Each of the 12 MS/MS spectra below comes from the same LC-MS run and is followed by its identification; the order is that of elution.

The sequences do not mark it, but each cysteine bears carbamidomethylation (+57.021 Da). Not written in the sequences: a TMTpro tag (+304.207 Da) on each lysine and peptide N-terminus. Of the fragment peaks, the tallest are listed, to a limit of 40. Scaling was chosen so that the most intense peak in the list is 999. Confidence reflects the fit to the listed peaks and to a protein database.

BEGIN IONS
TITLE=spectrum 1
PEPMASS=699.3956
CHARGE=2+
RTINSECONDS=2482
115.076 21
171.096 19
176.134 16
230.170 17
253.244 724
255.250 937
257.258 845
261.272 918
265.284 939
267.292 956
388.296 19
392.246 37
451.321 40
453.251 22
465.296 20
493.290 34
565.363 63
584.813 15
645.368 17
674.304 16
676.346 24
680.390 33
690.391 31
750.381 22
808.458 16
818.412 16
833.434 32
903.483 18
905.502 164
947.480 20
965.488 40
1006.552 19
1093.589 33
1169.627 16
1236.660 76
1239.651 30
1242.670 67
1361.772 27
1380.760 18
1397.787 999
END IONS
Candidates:
1. STPQDNK [fairly high, 90%]
Annotation:
ion	m/z
b1	392.246
y1	451.321
y5 2+	453.251
a2	465.296
b2	493.290
y2	565.363
y3	680.390
parent-H2O 2+	690.391
y4	808.458
b5	833.434
y5	905.502
b6	947.480
y6	1006.552
parent	1397.787

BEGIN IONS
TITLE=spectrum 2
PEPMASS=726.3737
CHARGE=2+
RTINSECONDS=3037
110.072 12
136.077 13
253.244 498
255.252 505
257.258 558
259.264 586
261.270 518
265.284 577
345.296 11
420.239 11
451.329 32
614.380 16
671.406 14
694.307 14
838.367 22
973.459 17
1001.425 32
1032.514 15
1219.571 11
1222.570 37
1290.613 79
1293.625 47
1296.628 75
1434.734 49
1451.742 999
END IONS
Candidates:
1. DGGCSGYK [fairly high, 90%]
Annotation:
ion	m/z
immonium Y	136.077
b1	420.239
y2	614.380
y3	671.406
b4	694.307
b6	838.367
b7	1001.425
y7	1032.514
parent	1451.742

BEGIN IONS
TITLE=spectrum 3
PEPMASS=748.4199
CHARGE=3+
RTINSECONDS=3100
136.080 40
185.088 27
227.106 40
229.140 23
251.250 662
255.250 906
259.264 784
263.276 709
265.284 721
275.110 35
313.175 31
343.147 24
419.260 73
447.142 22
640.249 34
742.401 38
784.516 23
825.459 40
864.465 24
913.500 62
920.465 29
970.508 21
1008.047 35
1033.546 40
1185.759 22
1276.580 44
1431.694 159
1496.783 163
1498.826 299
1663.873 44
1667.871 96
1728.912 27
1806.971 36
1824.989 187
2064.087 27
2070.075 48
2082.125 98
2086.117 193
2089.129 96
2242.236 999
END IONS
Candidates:
1. NPPENSDSGTGKK [fairly high, 90%]
Annotation:
ion	m/z
b1	419.260
b4	742.401
y11 2+	864.465
y6	1185.759
y12-H2O	1806.971
y12	1824.989

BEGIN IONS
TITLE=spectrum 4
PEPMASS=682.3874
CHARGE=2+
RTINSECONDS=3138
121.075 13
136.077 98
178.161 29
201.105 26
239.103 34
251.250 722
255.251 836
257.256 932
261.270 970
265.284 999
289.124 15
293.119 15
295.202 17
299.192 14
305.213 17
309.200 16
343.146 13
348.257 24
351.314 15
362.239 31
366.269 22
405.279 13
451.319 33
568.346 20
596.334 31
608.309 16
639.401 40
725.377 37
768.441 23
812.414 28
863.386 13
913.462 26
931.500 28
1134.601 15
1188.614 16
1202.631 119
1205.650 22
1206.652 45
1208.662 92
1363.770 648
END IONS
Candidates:
1. GAYESTK [fairly high, 90%]
Annotation:
ion	m/z
immonium Y	136.077
tag ion	305.213
b1	362.239
a2	405.279
y1	451.319
a3	568.346
b3	596.334
y3	639.401
b4	725.377
y4	768.441
b5	812.414
b6	913.462
y5	931.500
parent	1363.770

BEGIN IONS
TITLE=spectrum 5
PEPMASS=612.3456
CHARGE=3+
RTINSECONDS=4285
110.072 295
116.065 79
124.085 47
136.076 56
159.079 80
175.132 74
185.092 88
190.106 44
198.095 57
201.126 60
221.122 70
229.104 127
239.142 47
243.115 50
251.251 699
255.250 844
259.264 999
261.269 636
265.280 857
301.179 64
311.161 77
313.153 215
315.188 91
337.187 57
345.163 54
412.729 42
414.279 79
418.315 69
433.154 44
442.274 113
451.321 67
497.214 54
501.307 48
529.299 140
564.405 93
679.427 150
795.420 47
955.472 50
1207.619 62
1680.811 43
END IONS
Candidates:
1. HSPSENSLDLK [fairly high, 90%]
Annotation:
ion	m/z
immonium H	110.072
a1	414.279
b1	442.274
y1	451.321
a2	501.307
y2	564.405
y3	679.427

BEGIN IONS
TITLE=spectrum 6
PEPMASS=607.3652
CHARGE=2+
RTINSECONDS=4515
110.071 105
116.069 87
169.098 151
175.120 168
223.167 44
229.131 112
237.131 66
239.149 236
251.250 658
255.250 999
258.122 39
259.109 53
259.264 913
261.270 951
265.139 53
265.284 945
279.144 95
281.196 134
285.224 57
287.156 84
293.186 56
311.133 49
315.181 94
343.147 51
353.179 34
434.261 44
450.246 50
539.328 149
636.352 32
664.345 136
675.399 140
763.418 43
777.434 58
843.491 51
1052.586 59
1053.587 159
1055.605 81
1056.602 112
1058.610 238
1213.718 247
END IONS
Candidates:
1. LQEPAVPR [fairly high, 90%]
Annotation:
ion	m/z
y1	175.120
y5	539.328
b3	675.399
b5	843.491
parent	1213.718

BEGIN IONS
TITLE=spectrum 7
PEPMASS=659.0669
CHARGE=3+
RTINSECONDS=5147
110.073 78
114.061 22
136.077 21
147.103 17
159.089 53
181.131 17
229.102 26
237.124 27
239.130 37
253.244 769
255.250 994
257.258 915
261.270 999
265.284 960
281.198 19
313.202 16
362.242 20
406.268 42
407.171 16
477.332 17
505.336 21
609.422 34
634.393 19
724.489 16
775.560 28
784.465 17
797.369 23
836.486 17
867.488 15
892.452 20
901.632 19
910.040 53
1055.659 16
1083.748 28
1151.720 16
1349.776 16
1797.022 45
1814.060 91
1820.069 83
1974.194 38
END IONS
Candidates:
1. TVEEELSKK [fairly high, 90%]
Annotation:
ion	m/z
b1	406.268
a2	477.332
b2	505.336
b5	892.452
y4	1083.748

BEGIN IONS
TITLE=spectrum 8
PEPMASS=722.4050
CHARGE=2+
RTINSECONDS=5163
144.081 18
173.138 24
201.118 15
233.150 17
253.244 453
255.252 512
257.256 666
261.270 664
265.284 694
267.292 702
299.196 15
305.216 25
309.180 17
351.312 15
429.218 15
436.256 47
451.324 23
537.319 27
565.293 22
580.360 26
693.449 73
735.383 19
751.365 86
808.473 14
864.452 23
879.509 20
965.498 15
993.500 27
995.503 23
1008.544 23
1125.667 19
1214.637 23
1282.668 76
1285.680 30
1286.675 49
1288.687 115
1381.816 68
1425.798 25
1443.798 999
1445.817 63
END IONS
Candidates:
1. MEADLEK [fairly high, 90%]
Annotation:
ion	m/z
tag ion	305.216
b1	436.256
y1	451.324
b2	565.293
y2	580.360
y3	693.449
b4	751.365
y4	808.473
b5	864.452
y5	879.509
a6	965.498
b6	993.500
y6	1008.544
parent	1443.798

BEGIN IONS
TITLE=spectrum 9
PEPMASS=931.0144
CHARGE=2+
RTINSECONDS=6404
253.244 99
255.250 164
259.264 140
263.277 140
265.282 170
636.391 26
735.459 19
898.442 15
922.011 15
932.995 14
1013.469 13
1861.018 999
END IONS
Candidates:
1. SEDYVDIVQGK [fairly high, 90%]
Annotation:
ion	m/z
y3	636.391
y4	735.459
b5	898.442
parent-H2O 2+	922.011
b6	1013.469
parent	1861.018

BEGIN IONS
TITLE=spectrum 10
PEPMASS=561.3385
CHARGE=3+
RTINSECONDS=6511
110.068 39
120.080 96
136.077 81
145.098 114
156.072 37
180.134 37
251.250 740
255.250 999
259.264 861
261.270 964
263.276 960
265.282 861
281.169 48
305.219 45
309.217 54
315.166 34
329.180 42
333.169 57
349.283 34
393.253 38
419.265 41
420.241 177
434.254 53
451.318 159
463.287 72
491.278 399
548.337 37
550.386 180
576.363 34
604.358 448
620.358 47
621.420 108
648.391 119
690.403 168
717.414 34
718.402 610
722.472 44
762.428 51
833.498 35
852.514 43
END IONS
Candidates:
1. DALNIETAVK [high, 99%]
Annotation:
ion	m/z
b1	420.241
y1	451.318
a2	463.287
b2	491.278
y2	550.386
a3	576.363
b3	604.358
y3	621.420
a4	690.403
b4	718.402
y4	722.472
y5-H2O	833.498

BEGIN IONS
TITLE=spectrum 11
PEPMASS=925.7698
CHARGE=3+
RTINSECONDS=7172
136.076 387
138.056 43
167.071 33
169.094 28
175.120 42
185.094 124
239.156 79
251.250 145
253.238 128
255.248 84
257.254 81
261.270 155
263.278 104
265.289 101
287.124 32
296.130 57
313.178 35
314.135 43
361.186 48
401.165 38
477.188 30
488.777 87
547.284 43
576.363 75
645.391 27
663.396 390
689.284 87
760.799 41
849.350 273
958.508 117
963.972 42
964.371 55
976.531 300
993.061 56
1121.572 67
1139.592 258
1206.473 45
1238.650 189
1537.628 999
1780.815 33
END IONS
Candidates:
1. SLASPTDYVPSFNQDPSSCGEGR [fairly high, 90%]
Annotation:
ion	m/z
immonium Y	136.076
y1	175.120
int(PTD)	314.135
y3	361.186
int(SPTD)	401.165
b3	576.363
b4-H2O	645.391
b4	663.396
int(PSFNQD)	689.284
y14-NH3 2+	760.799
y8	849.350
b7-H2O	958.508
y9	964.371
b7	976.531
b8-H2O	1121.572
b8	1139.592
y11	1206.473
b9	1238.650
y14	1537.628

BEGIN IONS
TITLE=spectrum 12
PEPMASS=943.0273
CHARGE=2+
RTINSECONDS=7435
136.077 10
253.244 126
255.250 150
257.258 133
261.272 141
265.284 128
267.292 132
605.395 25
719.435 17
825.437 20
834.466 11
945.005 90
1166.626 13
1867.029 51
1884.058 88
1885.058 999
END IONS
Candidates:
1. EVYELLDNPGK [fairly high, 90%]
Annotation:
ion	m/z
immonium Y	136.077
y3	605.395
y4	719.435
b4	825.437
y5	834.466
b7	1166.626
parent	1885.058

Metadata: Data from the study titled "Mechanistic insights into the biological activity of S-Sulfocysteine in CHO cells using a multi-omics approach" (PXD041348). Species: Cricetulus griseus. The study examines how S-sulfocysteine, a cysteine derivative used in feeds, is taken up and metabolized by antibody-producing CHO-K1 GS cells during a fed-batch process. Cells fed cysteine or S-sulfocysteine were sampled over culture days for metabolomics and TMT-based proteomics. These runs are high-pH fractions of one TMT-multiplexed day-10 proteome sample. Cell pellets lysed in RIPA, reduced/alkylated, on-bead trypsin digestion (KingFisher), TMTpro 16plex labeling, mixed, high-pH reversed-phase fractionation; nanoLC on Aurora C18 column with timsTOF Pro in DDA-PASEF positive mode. Sample details: run type: fraction series; strain: CHO-K1 GS; material: cells; extract: tryptic peptides, high pH reversed-phase fraction; fraction: fraction 2. Digestion was done with trypsin. Instrument used: timsTOF Pro.